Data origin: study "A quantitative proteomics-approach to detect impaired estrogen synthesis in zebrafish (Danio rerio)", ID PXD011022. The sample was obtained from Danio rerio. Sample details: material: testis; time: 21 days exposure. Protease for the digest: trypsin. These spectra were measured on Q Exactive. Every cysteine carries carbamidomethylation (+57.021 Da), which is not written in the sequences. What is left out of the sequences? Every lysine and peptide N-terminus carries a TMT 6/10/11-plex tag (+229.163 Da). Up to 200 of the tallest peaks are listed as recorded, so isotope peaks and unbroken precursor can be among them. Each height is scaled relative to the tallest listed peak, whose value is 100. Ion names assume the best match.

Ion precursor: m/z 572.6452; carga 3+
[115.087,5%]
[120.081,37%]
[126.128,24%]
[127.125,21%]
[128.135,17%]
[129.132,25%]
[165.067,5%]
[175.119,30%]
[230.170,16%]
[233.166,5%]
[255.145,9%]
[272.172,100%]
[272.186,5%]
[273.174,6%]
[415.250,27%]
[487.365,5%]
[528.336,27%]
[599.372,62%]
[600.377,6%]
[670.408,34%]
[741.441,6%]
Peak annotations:
| m/z | ion |
|---|---|
| 175.12 | y1 +R |
| 272.17 | y2 +P |
| 415.25 | b2 +NA |
| 528.34 | b3 +L |
| 599.37 | b4 +A |
| 670.41 | b5 +A |
| 741.44 | b6 +A |
| 255.15 | y2-NH3 |
| 120.08 | immonium F |
| 230.17 | intact tag |
| 126.13 | reporter |
| 127.13 | reporter |
| 128.14 | reporter |
| 129.13 | reporter |
| 273.17 | y2 M+1 |
| 600.38 | b4 M+1 |
Leading candidate: NALAAAQFLEADPR
P(correct): 99%
Also possible: n/a
Formula: C73[13C]4H123N20[15N]O23 | Mass error: -3.9 ppm | Share of listed intensity explained: 95% | Cleavages seen: 7 of 13 | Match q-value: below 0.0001 | Protein match: Cystathionine gamma-lyase (cth, F1QPF7) | Organism: Danio rerio | Measured neutral mass: 1714.914 Da | Residues whose order the peaks leave open: N1-A2, Q7-D12